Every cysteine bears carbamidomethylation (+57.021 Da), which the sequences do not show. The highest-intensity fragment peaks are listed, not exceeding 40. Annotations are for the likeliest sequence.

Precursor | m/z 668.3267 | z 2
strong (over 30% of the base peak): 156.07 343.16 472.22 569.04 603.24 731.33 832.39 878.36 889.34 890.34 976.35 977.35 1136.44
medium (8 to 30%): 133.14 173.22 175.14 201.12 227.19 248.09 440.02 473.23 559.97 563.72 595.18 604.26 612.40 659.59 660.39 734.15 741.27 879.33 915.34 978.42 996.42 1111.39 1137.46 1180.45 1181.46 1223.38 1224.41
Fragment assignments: y1 156.07, y2 227.19, y6 741.27, y7 878.36, b6 595.18, b9 996.42, b11 1180.45, b5-H2O or y7^2 440.02, p-H2O^2 659.59
Shortlist:
  AGETVHLQCLAH - 0.99
Share of listed intensity explained: 20%; Observed mass: 1334.639 Da; Cleavage: one end was not made by the enzyme; Order taken from the database: A1-V5, L7-C9

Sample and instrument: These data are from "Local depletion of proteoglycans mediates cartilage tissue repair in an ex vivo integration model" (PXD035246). Material from Sus scrofa domesticus was analysed. Recorded for this sample: material: articular cartilage explant; medium: SILAC DMEM with 10% dialyzed FBS, heavy arginine and lysine. Digestion enzyme: trypsin. The spectra come from Orbitrap Fusion Lumos, and fragmentation was by HCD. Low-resolution MS/MS; allow 0.5 m/z on fragment masses.